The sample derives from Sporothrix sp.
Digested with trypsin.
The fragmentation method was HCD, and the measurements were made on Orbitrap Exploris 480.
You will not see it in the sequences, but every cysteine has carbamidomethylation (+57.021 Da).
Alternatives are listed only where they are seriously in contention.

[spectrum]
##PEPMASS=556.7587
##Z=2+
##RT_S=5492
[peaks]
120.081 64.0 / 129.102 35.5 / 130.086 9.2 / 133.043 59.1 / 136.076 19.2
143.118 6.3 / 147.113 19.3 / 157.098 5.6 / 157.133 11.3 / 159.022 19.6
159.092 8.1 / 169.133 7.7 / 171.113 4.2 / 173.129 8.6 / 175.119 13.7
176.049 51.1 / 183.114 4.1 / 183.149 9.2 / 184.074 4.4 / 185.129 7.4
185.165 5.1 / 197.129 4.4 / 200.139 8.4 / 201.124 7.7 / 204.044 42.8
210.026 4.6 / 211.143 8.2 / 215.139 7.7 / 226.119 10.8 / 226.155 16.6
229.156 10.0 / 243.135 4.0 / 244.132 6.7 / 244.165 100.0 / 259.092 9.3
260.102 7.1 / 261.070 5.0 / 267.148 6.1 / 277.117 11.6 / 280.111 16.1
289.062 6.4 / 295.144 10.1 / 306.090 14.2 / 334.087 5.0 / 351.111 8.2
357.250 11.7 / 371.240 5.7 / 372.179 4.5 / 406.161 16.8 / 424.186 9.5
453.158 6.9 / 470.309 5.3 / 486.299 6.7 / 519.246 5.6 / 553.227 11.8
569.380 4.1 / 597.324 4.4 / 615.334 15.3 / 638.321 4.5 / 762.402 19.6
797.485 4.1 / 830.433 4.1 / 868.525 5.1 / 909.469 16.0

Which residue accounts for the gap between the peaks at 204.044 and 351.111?
The gap amounts to 147.067; the matching residue is phenylalanine (F) at residue mass 147.068.

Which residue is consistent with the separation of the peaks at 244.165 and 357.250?
Delta = 113.085; match: leucine or isoleucine (L/I) (residue mass 113.084).

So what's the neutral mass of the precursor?
1111.503 Da [(m/z − 1.00728) × 2].

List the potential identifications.
[+43.0058]-CFFEELPK
Conf.: probable

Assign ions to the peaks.
147.113 y(1)
244.165 y(2)
357.250 y(3)
615.334 y(5)
762.402 y(6)
909.469 y(7)
204.044 b(1)
351.111 b(2)
129.102 y(1)-H2O
130.086 y(1)-NH3
226.155 y(2)-H2O
597.324 y(5)-H2O
176.049 a(1)
183.149 int(LP-CO)
211.143 int(LP)
215.139 int(EL-CO)
243.135 int(EL)
259.092 int(EE)
267.148 int(FF-CO)
277.117 int(FE)
295.144 int(FF)
372.179 int(EEL)
406.161 int(FEE)
424.186 int(FFE)
519.246 int(FEEL)
553.227 int(FFEE)
120.081 Imm-F
133.043 Imm-C(cam)